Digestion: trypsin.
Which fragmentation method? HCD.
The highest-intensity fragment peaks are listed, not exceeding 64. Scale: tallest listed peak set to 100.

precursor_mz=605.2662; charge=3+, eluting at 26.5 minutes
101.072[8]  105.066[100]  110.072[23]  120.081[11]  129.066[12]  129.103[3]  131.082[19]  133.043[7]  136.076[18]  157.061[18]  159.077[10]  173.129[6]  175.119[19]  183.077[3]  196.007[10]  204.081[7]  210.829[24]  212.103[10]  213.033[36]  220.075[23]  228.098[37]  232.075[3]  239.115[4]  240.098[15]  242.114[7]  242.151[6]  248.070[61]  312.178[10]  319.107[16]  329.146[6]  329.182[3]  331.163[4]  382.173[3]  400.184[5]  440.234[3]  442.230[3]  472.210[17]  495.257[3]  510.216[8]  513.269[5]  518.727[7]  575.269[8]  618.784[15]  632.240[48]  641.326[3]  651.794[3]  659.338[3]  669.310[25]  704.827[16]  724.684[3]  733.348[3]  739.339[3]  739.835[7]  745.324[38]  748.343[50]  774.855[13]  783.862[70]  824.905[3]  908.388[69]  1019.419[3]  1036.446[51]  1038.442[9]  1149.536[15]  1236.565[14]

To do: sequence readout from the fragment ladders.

Precursor m/z = 605.2662, charge = 3+, neutral mass = 1812.777 Da.

The y ladder begins at 19.018 (water plus a proton) and is read from the C-terminus:
y1 175.119: +156.101 = R
y2 312.178: +137.059 = H
y3 472.210: +160.032 = C(+57.02)
y4 632.240: +160.030 = C(+57.02)
y5 745.324: +113.084 = L/I
y6 908.388: +163.064 = Y
y7 1036.446: +128.058 = Q
y8 1149.536: +113.090 = L/I
y9 1236.565: +87.029 = S
The last y ion falls 577.22 short of MH+, which corresponds to residues left unassigned

From a start of one proton (1.007), the b ions read from the N-terminal end:
b2 248.070: +247.063 = a gap consistent with C(+57.02) + S
b3 319.107: +71.037 = A

The complement of y 1236.565 lies 259.12 from b 319.107: a gap consistent with K + M

These steps get as far as <247.063>A<259.12>SLQYLC(cam)C(cam)HR, leaving the gaps open. Read L as L or I.

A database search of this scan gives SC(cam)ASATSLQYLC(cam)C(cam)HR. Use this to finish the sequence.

SC(cam) accounts for the 247.063 gap (calc. 247.063).
SAT accounts for the 259.12 gap (calc. 259.117).
Its calculated mass is 1812.771 Da, and the precursor gives 1812.777.

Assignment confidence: confident, 99%
Fragment assignments:
175.12 → y1
312.18 → y2
472.21 → y3
632.24 → y4
745.32 → y5
908.39 → y6
1036.45 → y7
518.73 → y7^2+
1149.54 → y8
575.27 → y8^2+
1236.57 → y9
618.78 → y9^2+
669.31 → y10^2+
704.83 → y11^2+
748.34 → y12^2+
783.86 → y13^2+
248.07 → b2
319.11 → b3
228.10 → y3-17^2+
1019.42 → y7-17
510.22 → y7-17^2+
739.34 → y12-18^2+
739.84 → y12-17^2+
774.86 → y13-18^2+
220.08 → a2
131.08 → internal AS-28
159.08 → internal AS
204.08 → internal C(cam)A-28
232.08 → internal C(cam)A
242.15 → internal LQ
329.18 → internal SLQ
331.16 → internal ASAT
101.07 → Imm-Q
110.07 → Imm-H
133.04 → Imm-C(cam)
136.08 → Imm-Y